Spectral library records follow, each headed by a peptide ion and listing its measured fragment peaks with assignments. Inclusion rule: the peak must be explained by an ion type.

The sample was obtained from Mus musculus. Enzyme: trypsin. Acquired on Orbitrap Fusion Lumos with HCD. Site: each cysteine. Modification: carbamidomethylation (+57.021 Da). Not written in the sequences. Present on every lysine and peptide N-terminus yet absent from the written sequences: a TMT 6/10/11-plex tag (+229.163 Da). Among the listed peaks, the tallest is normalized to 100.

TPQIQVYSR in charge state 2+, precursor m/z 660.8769
136.076 8 Imm-Y
175.119 13 y_1
230.170 90 whole tag
245.124 6 y_2-17
303.223 24 a_1
331.218 31 b_1
339.203 7 internal PQI
408.188 6 y_3-17
467.262 9 internal PQIQ
524.283 5 y_4
528.335 5 a_3
556.330 23 b_3
566.330 8 internal PQIQV
641.419 6 a_4
651.877 11 precursor-18^2
652.342 9 y_5
669.414 17 b_4
765.426 11 y_6
797.473 24 b_5
893.484 7 y_7
896.541 11 b_6
973.511 5 y_8-17
990.538 100 y_8
Conf.: 0.99

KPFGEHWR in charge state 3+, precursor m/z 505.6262
120.081 55 Imm-F
159.092 33 Imm-W
175.119 43 y_1
230.170 100 whole tag
294.218 22 b_1^2
344.171 7 y_2-17
361.198 11 y_2
481.230 8 y_3-17
498.257 24 y_3
509.310 29 b_5^2
559.432 8 a_1
568.250 14 internal PFGEH
577.840 9 b_6^2
587.427 16 b_1
684.321 14 y_5
831.387 7 y_6
911.419 10 y_7-17
928.440 62 y_7
1017.609 8 b_5
Conf.: 0.99

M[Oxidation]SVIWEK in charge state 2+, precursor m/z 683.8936
159.092 1 Imm-W
230.170 23 whole tag
376.276 14 y_1
377.206 2 b_1
400.240 6 b_2-64
464.238 2 b_2
487.308 1 y_2-18
499.308 12 b_3-64
505.319 9 y_2
535.311 1 a_3
563.306 3 b_3
612.392 15 b_4-64
651.895 100 precursor-64^2
676.386 4 b_4
691.398 18 y_3
798.471 6 b_5-64
804.482 11 y_4
903.550 10 y_5
927.514 7 b_6-64
990.583 10 y_6
Conf.: 0.99

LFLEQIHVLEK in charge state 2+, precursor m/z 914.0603
120.081 4 Imm-F
209.140 4 internal HV-28
230.170 100 whole tag
237.135 5 internal HV
258.109 4 internal EQ
315.259 28 a_1
343.254 53 b_1
350.219 6 internal IHV
376.276 45 y_1
462.328 9 a_2
487.309 4 y_2-18
490.323 49 b_2
505.319 27 y_2
555.829 5 b_7^2
556.330 5 b_7^2 M+1
575.412 6 a_3
603.407 31 b_3
618.403 55 y_3
704.455 9 a_4
717.471 36 y_4
732.450 46 b_4
832.513 14 a_5
854.530 46 y_5
860.508 76 b_5
905.554 7 precursor-17^2
945.597 9 a_6
946.599 10 a_6 M+1
967.613 13 y_6
973.592 41 b_6
974.594 48 b_6 M+1
1078.652 5 y_7-17
1079.649 5 y_7-17 M+1
1082.656 9 a_7
1083.658 11 a_7 M+1
1095.671 6 y_7
1096.675 8 y_7 M+1
1110.650 24 b_7
1209.719 7 b_8
1224.715 6 y_8
1337.799 4 y_9
Conf.: 0.99

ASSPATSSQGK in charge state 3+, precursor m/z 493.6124
147.076 2 internal SS-28
157.061 3 internal SS-18
161.092 2 internal TS-28
169.097 2 internal PA
171.076 6 internal TS-18
175.071 3 internal SS
189.087 2 internal TS
216.098 5 internal SQ
230.170 16 whole tag
272.668 16 y_3-17^2
273.212 3 a_1
301.207 7 b_1
316.184 2 y_4-17^2
376.275 19 y_1
388.239 11 b_2
433.297 100 y_2
447.276 10 a_3
457.261 24 b_3-18
475.271 88 b_3
543.345 3 y_3-18
544.329 27 y_3-17
554.312 4 b_4-18
561.355 28 y_3
572.325 2 b_4
615.366 22 a_5
630.376 2 y_4-18
631.360 3 y_4-17
643.360 66 b_5
648.387 23 y_4
716.413 7 a_6
718.391 2 y_5-17
726.397 14 b_6-18
735.419 13 y_5
744.408 17 b_6
803.444 3 a_7
813.428 7 b_7-18
831.439 4 b_7
836.464 3 y_6
900.460 4 b_8-18
Conf.: 0.99